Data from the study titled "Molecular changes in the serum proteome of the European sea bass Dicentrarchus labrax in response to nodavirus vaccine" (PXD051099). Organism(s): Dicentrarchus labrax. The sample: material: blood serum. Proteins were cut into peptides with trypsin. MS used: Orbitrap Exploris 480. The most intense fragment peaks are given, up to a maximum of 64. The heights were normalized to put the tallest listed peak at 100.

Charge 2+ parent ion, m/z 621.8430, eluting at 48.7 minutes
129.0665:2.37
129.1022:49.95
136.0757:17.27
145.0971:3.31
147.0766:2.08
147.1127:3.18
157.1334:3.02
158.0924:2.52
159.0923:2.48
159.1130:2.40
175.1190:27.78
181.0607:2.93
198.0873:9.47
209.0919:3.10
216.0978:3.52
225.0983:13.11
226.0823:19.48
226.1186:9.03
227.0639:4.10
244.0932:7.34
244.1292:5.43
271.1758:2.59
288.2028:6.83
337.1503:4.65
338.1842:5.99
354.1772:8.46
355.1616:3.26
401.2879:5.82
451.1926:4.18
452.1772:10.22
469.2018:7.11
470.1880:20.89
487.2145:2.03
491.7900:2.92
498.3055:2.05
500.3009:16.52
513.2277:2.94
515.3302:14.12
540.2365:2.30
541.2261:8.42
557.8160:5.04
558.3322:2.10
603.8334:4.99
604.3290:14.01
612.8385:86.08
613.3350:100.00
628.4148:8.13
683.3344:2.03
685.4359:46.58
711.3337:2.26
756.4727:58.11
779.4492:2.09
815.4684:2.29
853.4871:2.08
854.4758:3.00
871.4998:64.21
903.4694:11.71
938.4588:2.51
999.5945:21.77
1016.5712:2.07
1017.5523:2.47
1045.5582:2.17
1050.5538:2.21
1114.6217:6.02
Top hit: QDKDAGLNLLR
How sure: 0.99
Other contenders: none found
PTMs: none; Formula: C52H91N17O18; Backbone bonds with an ion: 10 of 10; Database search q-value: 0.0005; Specificity: one end was not made by the enzyme
Peak annotations:
- 175.1190: y1
- 288.2028: y2
- 401.2879: y3
- 515.3302: y4
- 628.4148: y5
- 685.4359: y6
- 756.4727: y7
- 871.4998: y8
- 999.5945: y9
- 500.3009: y9 2+
- 1114.6217: y10
- 557.8160: y10 2+
- 244.0932: b2
- 487.2145: b4
- 158.0924: y1-NH3
- 271.1758: y2-NH3
- 498.3055: y4-NH3
- 853.4871: y8-H2O
- 854.4758: y8-NH3
- 491.7900: y9-NH3 2+
- 226.0823: b2-H2O
- 227.0639: b2-NH3
- 354.1772: b3-H2O
- 355.1616: b3-NH3
- 469.2018: b4-H2O
- 470.1880: b4-NH3
- 540.2365: b5-H2O
- 541.2261: b5-NH3
- 711.3337: b7-NH3
- 938.4588: b9-NH3
- 1050.5538: b10-H2O
- 216.0978: a2
- 612.8385: precursor-H2O 2+
- 613.3350: precursor-NH3 2+
- 129.0665: internal-AG
- 244.1292: internal-DK